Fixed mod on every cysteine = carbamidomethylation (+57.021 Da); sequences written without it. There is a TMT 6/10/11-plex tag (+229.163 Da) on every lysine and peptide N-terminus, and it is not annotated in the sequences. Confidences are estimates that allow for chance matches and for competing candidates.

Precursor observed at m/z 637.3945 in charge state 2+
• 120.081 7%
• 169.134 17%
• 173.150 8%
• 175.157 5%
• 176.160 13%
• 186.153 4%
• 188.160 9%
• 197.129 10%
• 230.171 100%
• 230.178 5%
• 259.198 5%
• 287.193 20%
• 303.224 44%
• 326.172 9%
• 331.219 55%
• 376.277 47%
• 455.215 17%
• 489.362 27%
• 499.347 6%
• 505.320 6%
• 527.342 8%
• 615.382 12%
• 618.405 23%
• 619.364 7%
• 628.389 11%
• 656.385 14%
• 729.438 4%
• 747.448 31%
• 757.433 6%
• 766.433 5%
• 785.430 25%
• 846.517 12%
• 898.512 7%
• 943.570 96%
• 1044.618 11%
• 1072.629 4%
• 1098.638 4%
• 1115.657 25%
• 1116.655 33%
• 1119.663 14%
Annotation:
  376.277 y1+ +K
  489.362 y2+ +I
  618.405 y3+ +E
  747.448 y4+ +E
  846.517 y5+ +V
  943.570 y6+ +P
  331.219 b1+ +T
  527.342 b3+ +PV
  656.385 b4+ +E
  785.430 b5+ +E
  898.512 b6+ +I
  729.438 y4-H2O+
  303.224 a1+
  499.347 a3+
  757.433 a5+
  628.389 p-H2O++
  169.134 int. PV-CO
  197.129 int. PV
  326.172 int. PVE
  455.215 int. PVEE
  230.171 cleaved tag
Top hit: TPVEEIK 0.99
Calculated mass: 1272.7695 Da
Precursor error: +3.9 ppm
Share of listed intensity explained: 74%
Backbone bonds with an ion: 6 of 6
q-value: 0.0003
Measured neutral mass: 1272.774 Da

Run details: Sample source (organism): Desulfitobacterium hafniense DCB-2. The sample: strain: DCB-2; material: cells; extract: OFF-Gel peptide fraction; fraction: 01. Digest: trypsin. Which instrument and fragmentation? Orbitrap Fusion Lumos and HCD.